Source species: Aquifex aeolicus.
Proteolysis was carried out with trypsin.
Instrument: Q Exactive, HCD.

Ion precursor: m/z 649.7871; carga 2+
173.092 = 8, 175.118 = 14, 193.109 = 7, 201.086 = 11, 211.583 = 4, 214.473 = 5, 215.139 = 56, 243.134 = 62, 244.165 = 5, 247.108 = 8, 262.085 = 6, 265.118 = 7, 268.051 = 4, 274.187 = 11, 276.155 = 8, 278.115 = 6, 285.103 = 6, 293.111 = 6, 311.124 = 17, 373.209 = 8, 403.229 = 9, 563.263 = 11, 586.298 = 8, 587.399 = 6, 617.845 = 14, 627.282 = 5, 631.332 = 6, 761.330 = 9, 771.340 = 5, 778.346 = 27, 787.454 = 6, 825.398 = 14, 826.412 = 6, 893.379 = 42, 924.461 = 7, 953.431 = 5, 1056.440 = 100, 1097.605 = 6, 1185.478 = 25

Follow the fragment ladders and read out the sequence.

The precursor sits at m/z 649.7871 with charge 2+, so the neutral mass is 1297.560 Da.

Take water plus a proton (19.018) as the start and read the y series from the C-terminus:
y1 175.118: +156.100 = R
y2 274.187: +99.069 = V
y3 403.229: +129.042 = E
y4 563.263: +160.034 = C(+57.02)
y6 778.346: +215.083 = a gap, perhaps N + T, or Q + S
y7 893.379: +115.033 = D
y8 1056.440: +163.061 = Y
y9 1185.478: +129.038 = E
Intact peptide (MH+) less the final y ion: 113.09 = L/I

Combined: LEYD[215.083]C[Carbamidomethyl]EVR. These steps give only the mass of each gap. Any L could be I.

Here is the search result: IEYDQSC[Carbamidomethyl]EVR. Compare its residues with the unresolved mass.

- QS: calculated 215.091, observed 215.083
Total: 1297.561 Da calculated, 1297.560 Da from the precursor.

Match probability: 99%
Annotation: y1 +R at 175.118 | y2 +V at 274.187 | y3 +E at 403.229 | y4 +C[Carbamidomethyl] at 563.263 | y6 +QS at 778.346 | y7 +D at 893.379 | y8 +Y at 1056.440 | y9 +E at 1185.478 | b2 +IE at 243.134 | y6-NH3 at 761.330 | a2 at 215.139 | int(EY-CO) at 265.118 | int(EY) at 293.111